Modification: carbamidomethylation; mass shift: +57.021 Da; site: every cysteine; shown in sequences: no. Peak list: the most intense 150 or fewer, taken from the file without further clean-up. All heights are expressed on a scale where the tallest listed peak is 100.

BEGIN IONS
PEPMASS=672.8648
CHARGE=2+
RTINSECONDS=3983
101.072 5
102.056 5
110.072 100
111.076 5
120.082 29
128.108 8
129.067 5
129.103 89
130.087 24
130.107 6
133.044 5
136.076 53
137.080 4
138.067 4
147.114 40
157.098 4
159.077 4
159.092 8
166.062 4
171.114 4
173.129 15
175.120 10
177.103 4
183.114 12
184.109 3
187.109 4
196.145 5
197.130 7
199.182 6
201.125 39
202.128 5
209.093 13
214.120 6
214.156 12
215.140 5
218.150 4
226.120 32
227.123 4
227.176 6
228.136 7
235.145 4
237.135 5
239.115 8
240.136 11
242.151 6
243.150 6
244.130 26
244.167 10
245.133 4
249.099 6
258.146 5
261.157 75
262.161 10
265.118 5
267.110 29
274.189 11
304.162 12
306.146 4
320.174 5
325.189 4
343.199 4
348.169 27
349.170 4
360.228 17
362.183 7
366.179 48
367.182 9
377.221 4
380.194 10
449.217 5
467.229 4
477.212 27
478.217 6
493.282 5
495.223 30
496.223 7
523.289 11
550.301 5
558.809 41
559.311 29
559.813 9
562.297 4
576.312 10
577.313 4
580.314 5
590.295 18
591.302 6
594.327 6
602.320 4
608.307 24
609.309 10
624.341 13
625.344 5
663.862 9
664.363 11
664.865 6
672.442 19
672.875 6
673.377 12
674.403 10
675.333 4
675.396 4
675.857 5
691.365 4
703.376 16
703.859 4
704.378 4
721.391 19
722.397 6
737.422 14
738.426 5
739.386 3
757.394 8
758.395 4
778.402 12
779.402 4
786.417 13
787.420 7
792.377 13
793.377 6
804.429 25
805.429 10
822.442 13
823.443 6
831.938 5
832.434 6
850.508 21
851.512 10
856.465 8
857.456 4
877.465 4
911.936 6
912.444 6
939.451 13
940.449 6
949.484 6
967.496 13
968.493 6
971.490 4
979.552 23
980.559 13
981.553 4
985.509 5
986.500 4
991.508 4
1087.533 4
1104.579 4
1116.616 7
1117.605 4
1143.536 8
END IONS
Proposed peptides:
#1 EVHELLTYVNK [99%]
Chemical formula: C61H97N15O19
Theoretical neutral mass: 1343.7085 Da
Error: +4.9 ppm
Protein: Glycerol-3-phosphate dehydrogenase [NAD(+)] (GPD1, Q59XU9)
Residues: 362-372
Observed mass: 1343.715 Da
Fragment matches: a1 at 102.056; immonium H at 110.072; immonium H isotope at 111.076; y1-H2O at 129.103; y1-NH3 at 130.087; y1-H2O isotope at 130.107; immonium Y at 136.076; immonium Y isotope at 137.080; y1 at 147.114; internal LT-H2O at 197.130; internal LL-CO at 199.182; a2 at 201.125; a2 isotope at 202.128; internal VN at 214.120; internal LT at 215.140; internal LL at 227.176; internal VH at 237.135; internal HE-CO at 239.115; y2-NH3 at 244.130; y2-NH3 isotope at 245.133; internal HE-H2O at 249.099; y2 at 261.157; y2 isotope at 262.161; internal TY at 265.118; internal HE at 267.110; y5-NH3^2 at 304.162; y3-NH3 at 343.199; b3-H2O at 348.169; b3-H2O isotope at 349.170; y3 at 360.228; internal HEL-H2O at 362.183; b3 at 366.179; b3 isotope at 367.182; internal HEL at 380.194; a4 at 467.229; b4-H2O at 477.212; b4-H2O isotope at 478.217; internal HELL at 493.282; b4 at 495.223; b4 isotope at 496.223; y4 at 523.289; y9-NH3^2 at 550.301; y9^2 at 558.809; y9^2 isotope at 559.311; y9^2 2nd isotope at 559.813; a5 at 580.314; b5-H2O at 590.295; b5-H2O isotope at 591.302; b5 at 608.307; b5 isotope at 609.309; y5 at 624.341; y5 isotope at 625.344; prec-H2O^2 at 663.862; prec-H2O^2 isotope at 664.363; prec-H2O^2 2nd isotope at 664.865; b6-H2O at 703.376; b6-H2O isotope at 704.378; b6 at 721.391; b6 isotope at 722.397; y6 at 737.422; y6 isotope at 738.426; b7-H2O at 804.429; b7-H2O isotope at 805.429; b7 at 822.442; b7 isotope at 823.443; y7 at 850.508; y7 isotope at 851.512; b8-H2O at 967.496; b8-H2O isotope at 968.493; y8 at 979.552; y8 isotope at 980.559; b8 at 985.509; y9 at 1116.616
Probable co-eluting peptide: VTGFFSETEQAK, charge 2, m/z 672.33; its peaks: y2 at 218.150; b3 at 258.146; y7 at 792.377; y8 at 939.451; y10 at 1143.536

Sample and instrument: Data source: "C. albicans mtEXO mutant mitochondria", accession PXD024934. The specimen is from Candida albicans. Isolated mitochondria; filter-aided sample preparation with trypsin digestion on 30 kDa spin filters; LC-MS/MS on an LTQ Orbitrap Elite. Sample details: material: isolated mitochondria; extract: FASP trypsin digest. Proteins were cut into peptides with trypsin. Measured on LTQ Orbitrap Elite (HCD).